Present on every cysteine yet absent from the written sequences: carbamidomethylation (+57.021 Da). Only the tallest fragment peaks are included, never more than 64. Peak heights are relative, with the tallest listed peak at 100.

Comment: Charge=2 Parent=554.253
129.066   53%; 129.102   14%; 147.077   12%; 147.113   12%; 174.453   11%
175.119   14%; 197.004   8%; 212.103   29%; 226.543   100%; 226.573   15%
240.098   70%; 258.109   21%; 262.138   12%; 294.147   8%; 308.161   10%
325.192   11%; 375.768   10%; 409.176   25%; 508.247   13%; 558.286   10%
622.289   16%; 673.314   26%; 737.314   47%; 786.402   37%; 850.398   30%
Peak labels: 147.11: y1, 262.14: y2, 409.18: y3, 508.25: y4, 622.29: y5, 737.31: y6, 850.40: y7, 258.11: b2, 129.10: y1-H2O, 558.29: y5-CH4SO, 673.31: y6-CH4SO, 786.40: y7-CH4SO, 240.10: b2-H2O
Best match: EQIDNVM[+15.9949]DK
Posterior probability: 99%
PTMs: oxidation on M7
Matched intensity: 54%
Bond coverage: 7 of 8
From protein: Tubulin alpha chain (FOMPIDRAFT_1040363, S8EJU1)
Protein positions: 110-118
Measured neutral mass: 1106.491 Da
Residues whose order the peaks leave open: E1-Q2

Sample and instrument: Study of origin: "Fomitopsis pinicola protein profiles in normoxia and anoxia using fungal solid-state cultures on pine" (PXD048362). Sample species: Fomitopsis pinicola. Proteins were proteolysed with trypsin. The instrument was Orbitrap Exploris 480.